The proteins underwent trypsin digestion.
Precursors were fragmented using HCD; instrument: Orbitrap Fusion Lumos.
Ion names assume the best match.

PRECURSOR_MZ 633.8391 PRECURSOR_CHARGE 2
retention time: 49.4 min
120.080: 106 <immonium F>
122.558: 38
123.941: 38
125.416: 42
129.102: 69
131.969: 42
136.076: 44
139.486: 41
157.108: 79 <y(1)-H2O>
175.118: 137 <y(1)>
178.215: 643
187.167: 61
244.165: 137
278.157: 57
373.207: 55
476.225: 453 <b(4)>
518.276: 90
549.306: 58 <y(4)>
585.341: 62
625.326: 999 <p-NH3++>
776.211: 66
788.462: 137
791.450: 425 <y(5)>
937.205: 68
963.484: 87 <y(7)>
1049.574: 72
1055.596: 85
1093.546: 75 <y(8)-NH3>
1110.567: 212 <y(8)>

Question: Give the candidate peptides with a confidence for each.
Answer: RFGDK(gg)LNFR
Chance of being right: 99%

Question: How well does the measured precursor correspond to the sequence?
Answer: The theoretical m/z is 633.8387, which gives an error of +0.6 ppm.